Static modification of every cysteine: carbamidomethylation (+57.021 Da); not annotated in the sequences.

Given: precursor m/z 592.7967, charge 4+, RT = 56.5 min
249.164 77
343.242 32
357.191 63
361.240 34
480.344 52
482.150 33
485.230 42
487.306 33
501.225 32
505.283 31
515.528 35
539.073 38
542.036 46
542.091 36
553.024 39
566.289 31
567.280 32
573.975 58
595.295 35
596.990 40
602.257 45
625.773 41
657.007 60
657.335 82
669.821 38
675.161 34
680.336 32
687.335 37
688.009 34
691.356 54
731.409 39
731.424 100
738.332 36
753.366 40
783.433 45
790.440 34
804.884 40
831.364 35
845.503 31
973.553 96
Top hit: NWVYSHDGVSLHELLGAELTK (tentative, 60%); anything else (tentative, 40%)
Ion assignments:
- y7, 731.424
- y9, 973.553
- y18+++ iso1, 657.335
- y18+++, 657.007
- y3, 361.240

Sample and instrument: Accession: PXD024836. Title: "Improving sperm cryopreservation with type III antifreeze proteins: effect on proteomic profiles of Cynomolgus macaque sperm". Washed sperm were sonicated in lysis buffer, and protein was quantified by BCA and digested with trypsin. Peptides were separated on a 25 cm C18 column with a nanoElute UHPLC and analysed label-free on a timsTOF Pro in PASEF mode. The sample: organism: Macaca fascicularis; material: sperm. The proteins had been digested by trypsin. Instrument for these spectra: timsTOF Pro.